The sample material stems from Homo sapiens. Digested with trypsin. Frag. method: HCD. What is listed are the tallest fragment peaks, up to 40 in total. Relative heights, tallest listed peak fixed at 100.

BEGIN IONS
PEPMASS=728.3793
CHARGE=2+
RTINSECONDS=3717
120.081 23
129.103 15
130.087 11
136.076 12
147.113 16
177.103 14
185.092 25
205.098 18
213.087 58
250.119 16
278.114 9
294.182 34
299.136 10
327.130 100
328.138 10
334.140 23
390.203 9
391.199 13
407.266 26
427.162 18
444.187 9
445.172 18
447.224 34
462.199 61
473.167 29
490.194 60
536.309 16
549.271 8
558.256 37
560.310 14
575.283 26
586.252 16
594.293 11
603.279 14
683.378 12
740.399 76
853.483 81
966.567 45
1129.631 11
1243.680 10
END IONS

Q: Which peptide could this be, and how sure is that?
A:
* PDNYIIGFELFK, 99%

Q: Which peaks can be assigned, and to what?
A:
120.081 → imm(F)
129.103 → y_1-H2O
130.087 → y_1-NH3
136.076 → imm(Y)
147.113 → y_1
177.103 → internal-GF-CO
185.092 → a_2
205.098 → internal-GF
213.087 → b_2
250.119 → internal-NY-CO
278.114 → internal-NY
294.182 → y_2
299.136 → a_3
327.130 → b_3
334.140 → internal-GFE
390.203 → internal-FEL
391.199 → internal-NYI
407.266 → y_3
447.224 → internal-IGFE
462.199 → a_4
473.167 → b_4-NH3
490.194 → b_4
536.309 → y_4
575.283 → a_5
586.252 → b_5-NH3
603.279 → b_5
683.378 → y_5
740.399 → y_6
853.483 → y_7
966.567 → y_8
1129.631 → y_9
1243.680 → y_10

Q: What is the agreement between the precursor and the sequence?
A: The deviation from the calculated m/z of 728.3796 is -0.4 ppm.

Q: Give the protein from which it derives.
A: Calpain-6 (CAPN6, Q9Y6Q1), residues 416 to 427.